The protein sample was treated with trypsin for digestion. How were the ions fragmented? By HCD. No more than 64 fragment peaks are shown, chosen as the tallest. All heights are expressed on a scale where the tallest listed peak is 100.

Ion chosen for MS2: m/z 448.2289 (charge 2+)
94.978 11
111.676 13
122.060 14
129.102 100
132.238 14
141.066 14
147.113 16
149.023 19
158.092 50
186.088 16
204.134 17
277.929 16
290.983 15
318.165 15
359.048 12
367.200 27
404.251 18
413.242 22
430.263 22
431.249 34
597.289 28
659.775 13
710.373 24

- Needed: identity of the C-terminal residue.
  Lysine, written K.

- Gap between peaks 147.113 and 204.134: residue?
  Difference 57.021, in line with glycine (G) (residue mass 57.021).

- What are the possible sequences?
  NALTEYGK, probability 99%

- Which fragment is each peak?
  129.102 y1-H2O
147.113 y1
158.092 a2
186.088 b2
204.134 y2
367.200 y3
597.289 y5
710.373 y6

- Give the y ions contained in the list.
  y1, y2, y3, y5 and y6.

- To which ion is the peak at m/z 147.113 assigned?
  It is y1 at m/z 147.113: the last residue (K), charge 1+.

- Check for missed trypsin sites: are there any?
  Missed cleavages: none.